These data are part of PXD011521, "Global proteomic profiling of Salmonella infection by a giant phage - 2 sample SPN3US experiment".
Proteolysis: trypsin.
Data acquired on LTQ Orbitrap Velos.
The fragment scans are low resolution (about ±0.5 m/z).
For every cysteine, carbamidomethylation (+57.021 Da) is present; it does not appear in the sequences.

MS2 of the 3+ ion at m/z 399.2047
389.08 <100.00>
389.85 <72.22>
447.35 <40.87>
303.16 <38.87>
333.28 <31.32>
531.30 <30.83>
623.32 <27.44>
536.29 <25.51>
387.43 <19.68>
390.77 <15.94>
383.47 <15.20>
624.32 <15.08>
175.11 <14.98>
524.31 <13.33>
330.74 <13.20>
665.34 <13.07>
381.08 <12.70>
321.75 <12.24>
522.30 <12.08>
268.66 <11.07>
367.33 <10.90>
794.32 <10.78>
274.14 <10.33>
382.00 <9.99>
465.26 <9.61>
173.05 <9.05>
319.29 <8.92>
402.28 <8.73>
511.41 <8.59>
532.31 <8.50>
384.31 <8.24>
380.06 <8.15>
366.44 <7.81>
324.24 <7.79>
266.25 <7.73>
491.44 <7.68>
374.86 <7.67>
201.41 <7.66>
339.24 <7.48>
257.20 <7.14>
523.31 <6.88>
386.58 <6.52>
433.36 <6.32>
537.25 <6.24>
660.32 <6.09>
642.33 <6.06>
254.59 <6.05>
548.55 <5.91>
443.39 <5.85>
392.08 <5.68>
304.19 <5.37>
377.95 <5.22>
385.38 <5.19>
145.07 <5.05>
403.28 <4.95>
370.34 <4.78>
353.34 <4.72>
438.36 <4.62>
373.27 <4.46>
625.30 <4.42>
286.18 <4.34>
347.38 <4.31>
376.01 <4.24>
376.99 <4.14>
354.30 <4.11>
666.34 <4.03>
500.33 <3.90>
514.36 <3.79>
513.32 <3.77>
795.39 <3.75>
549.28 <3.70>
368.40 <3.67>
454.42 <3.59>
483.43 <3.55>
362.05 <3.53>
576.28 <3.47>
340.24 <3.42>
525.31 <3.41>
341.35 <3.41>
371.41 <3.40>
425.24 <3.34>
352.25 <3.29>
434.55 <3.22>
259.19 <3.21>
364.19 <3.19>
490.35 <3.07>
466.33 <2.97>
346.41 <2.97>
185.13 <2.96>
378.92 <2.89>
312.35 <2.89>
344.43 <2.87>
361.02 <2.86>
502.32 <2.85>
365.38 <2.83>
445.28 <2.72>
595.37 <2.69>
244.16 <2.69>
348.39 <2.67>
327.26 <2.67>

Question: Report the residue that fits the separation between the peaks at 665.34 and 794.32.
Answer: The gap amounts to 128.98; the matching residue is glutamate (E) at residue mass 129.04.

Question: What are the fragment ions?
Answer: b(8)(2+) at 447.35; y(2) at 303.16; b(6)(2+) at 333.28; y(4) at 531.30; b(5) at 536.29; y(1) at 175.11; y(5)(2+) at 330.74; b(6) at 665.34; y(5)-H2O(2+) at 321.75; b(5)(2+) at 268.66; b(7) at 794.32; b(4) at 465.26; y(3) at 402.28; b(9)(2+) at 511.41; y(4) M+1 at 532.31; b(5) M+1 at 537.25; y(5) at 660.32; b(6) M+1 at 666.34; y(4)-H2O at 513.32; b(7) M+1 at 795.39; b(4) M+1 at 466.33

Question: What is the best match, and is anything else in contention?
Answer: LHDVAEEVQR
Reliability: very strong

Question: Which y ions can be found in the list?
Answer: y1, y2, y3, y4 and y5.

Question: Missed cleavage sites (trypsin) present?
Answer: No site was missed.

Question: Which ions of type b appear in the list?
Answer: b4, b5, b6, b7, b8 and b9.

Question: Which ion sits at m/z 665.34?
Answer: That's b(6) at m/z 665.34, in other words the first 6 residues (LHDVAE), charge 1+.